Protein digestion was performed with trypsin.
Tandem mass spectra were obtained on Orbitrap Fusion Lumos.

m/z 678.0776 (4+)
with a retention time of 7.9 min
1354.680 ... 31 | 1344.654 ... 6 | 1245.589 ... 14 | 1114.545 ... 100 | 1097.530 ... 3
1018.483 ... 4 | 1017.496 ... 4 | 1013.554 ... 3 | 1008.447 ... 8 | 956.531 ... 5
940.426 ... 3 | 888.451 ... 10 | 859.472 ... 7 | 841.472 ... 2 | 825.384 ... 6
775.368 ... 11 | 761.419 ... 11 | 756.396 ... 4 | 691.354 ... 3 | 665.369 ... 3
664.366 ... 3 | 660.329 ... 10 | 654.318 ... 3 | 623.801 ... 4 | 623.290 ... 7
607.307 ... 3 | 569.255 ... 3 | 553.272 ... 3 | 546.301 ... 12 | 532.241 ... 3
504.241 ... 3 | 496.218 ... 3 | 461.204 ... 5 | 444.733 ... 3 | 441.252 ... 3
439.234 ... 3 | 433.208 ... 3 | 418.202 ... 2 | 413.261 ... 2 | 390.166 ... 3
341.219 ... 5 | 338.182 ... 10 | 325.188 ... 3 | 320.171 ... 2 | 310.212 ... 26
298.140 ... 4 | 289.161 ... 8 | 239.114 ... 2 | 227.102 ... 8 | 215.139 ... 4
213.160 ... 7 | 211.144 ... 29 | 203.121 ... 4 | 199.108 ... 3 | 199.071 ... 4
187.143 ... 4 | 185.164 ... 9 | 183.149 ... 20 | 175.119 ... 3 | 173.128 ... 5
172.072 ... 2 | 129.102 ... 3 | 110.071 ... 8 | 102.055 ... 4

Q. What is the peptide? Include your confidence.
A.
1. SLHTNTNGNSEPLVMPEINDKENR | 99%

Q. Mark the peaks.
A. immonium E at 102.055; immonium H at 110.071; NG internal at 172.072; a2 at 173.128; y1 at 175.119; PL-28 internal at 183.149; LV-28 internal at 185.164; EP-28 internal at 199.108; PL internal at 211.144; LV internal at 213.160; EP internal at 227.102; HT internal at 239.114; y2 at 289.161; PLV internal at 310.212; b3-18 at 320.171; b3 at 338.182; y3 at 418.202; b4 at 439.234; PLVM internal at 441.252; y7^2+ at 444.733; y4 at 546.301; b5 at 553.272; b11-18^2+ at 569.255; y10^2+ at 623.290; b6 at 654.318; y6 at 775.368; b8 at 825.384; y7 at 888.451; b10-18 at 1008.447; y8 at 1017.496; y9-17 at 1097.530; y9 at 1114.545; y10 at 1245.589; y11 at 1344.654

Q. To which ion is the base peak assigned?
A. It is y9 at m/z 1114.545: the last 9 residues (PEINDKENR), charge 1+.

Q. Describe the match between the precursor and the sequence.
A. Referenced to the computed m/z of 678.0779, the error is -0.4 ppm.